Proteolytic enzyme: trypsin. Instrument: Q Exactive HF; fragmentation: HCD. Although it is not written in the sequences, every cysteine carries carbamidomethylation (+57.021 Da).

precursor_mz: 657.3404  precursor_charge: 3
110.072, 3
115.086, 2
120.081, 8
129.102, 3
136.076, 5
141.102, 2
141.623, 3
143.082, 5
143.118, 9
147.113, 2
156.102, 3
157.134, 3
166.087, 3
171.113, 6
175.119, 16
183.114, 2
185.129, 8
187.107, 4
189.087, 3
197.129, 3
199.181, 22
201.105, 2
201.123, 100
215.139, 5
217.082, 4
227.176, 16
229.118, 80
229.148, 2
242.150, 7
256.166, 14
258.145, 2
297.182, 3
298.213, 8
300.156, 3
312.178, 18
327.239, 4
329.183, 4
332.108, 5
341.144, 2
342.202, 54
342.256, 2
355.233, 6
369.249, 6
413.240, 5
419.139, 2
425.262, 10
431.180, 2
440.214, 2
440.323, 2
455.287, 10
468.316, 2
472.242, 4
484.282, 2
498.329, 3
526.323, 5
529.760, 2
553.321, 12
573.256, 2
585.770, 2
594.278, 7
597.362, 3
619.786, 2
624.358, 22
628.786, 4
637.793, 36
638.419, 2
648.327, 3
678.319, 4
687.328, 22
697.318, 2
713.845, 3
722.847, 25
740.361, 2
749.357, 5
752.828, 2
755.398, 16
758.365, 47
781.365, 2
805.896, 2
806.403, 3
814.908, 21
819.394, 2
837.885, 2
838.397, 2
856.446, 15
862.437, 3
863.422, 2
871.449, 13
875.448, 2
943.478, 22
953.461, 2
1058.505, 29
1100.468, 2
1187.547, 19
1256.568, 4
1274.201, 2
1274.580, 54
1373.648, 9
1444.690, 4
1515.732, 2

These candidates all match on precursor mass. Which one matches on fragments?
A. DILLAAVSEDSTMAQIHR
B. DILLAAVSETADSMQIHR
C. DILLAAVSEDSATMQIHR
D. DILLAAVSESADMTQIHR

A fits best.

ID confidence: confident, 99%
Fragment assignments: 175.119 [y1], 312.178 [y2], 425.262 [y3], 553.321 [y4], 624.358 [y5], 755.398 [y6], 856.446 [y7], 943.478 [y8], 472.242 [y8(2+)], 1058.505 [y9], 529.760 [y9(2+)], 1187.547 [y10], 594.278 [y10(2+)], 1274.580 [y11], 637.793 [y11(2+)], 1373.648 [y12], 687.328 [y12(2+)], 1444.690 [y13], 722.847 [y13(2+)], 1515.732 [y14], 758.365 [y14(2+)], 814.908 [y15(2+)], 871.449 [y16(2+)], 229.118 [b2], 342.202 [b3], 455.287 [b4], 526.323 [b5], 597.362 [b6], 585.770 [y10-NH3(2+)], 1256.568 [y11-H2O], 628.786 [y11-H2O(2+)], 678.319 [y12-H2O(2+)], 713.845 [y13-H2O(2+)], 749.357 [y14-H2O(2+)], 805.896 [y15-H2O(2+)], 862.437 [y16-H2O(2+)], 201.123 [a2], 498.329 [a5], 115.086 [int(AA-CO)], 143.082 [int(AA)], 143.118 [int(AV-CO)], 157.134 [int(LA-CO)], 171.113 [int(AV)], 185.129 [int(LA)], 187.107 [int(VS)], 189.087 [int(ST)], 199.181 [int(IL-CO)], 217.082 [int(SE)], 227.176 [int(IL)], 242.150 [int(QI)], 256.166 [int(LAA)], 258.145 [int(AVS)], 298.213 [int(LLA)], 329.183 [int(AAVS)], 332.108 [int(SED)], 355.233 [int(LAAV)], 369.249 [int(LLAA)], 419.139 [int(SEDS)], 431.180 [int(VSED)], 110.072 [immonium H], 806.403 [y15-H2O(2+) isotope]